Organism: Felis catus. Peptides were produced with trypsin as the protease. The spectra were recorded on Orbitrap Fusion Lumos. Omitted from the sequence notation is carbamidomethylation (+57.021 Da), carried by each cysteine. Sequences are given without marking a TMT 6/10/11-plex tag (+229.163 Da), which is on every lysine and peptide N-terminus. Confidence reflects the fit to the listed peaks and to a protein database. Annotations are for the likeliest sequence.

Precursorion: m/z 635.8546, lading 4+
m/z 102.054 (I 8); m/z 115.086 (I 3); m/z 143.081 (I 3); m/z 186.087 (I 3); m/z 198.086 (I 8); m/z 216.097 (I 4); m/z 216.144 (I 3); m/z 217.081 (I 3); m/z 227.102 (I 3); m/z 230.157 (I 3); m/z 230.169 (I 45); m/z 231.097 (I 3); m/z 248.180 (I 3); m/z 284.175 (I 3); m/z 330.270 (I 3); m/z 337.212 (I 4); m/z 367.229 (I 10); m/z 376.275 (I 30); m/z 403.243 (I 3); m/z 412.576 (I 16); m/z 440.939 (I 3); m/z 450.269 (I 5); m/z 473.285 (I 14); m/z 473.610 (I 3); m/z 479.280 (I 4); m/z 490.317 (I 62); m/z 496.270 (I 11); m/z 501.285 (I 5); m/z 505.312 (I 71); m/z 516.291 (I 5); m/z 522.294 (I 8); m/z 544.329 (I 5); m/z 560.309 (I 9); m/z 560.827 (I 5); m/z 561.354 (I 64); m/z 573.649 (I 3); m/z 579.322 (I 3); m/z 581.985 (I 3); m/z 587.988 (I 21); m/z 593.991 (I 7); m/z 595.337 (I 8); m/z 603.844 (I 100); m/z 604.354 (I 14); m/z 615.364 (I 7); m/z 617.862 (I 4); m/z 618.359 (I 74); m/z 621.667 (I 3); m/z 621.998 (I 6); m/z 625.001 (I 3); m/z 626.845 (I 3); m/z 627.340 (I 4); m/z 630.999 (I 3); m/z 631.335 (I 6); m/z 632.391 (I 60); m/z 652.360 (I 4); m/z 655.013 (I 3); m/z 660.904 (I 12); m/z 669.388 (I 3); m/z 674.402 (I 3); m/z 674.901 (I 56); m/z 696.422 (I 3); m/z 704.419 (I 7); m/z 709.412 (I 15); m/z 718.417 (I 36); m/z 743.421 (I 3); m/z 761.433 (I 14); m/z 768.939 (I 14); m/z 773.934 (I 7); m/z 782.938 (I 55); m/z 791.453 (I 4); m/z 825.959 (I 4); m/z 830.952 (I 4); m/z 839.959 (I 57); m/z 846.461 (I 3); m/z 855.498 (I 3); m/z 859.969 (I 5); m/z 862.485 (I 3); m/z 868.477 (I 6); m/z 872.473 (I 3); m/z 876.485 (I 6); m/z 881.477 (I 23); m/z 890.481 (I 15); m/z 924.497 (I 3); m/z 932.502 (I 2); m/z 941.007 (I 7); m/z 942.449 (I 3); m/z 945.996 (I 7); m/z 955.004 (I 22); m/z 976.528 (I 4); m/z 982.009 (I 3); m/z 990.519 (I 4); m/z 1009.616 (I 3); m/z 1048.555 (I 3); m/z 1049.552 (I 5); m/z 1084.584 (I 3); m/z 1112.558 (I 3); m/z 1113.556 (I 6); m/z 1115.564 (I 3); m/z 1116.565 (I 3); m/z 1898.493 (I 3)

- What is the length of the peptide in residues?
  17 amino acid residues.

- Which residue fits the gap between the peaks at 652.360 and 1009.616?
  Delta = 357.256; match: lysine (K) with a TMT 6/10/11-plex tag (residue mass 357.258).

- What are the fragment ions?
  102.054 = E immonium | 115.086 = internal AA-CO | 143.081 = internal AA | 186.087 = internal AN | 198.086 = internal NT-H2O | 216.097 = internal NT | 217.081 = internal SE | 227.102 = internal PE | 230.169 = intact tag | 231.097 = internal TE | 337.212 = b5^3 | 367.229 = b1 | 376.275 = y1 | 412.576 = b7^3 | 450.269 = b8^3 | 473.285 = y2-NH3 | 479.280 = b9^3 | 490.317 = y2 | 496.270 = b2 | 505.312 = b5^2 | 522.294 = b10^3 | 544.329 = y3-NH3 | 560.309 = b11^3 | 561.354 = y3 | 593.991 = b12^3 | 595.337 = b3 | 615.364 = y4-NH3 | 618.359 = b7^2 | 632.391 = y4 | 652.360 = b4 | 674.901 = b8^2 | 709.412 = b9-H2O^2 | 718.417 = b9^2 | 743.421 = y5-H2O | 761.433 = y5 | 773.934 = b10-H2O^2 | 782.938 = b10^2 | 830.952 = b11-H2O^2 | 839.959 = b11^2 | 862.485 = y6 | 881.477 = b12-H2O^2 | 890.481 = b12^2 | 945.996 = b13-H2O^2 | 955.004 = b13^2 | 976.528 = y7 | 982.009 = b14-NH3^2 | 990.519 = b14^2 | 1009.616 = b5

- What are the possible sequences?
  HEVGKPEISENTEAANK
Est. probability: 0.99
Other possibilities: none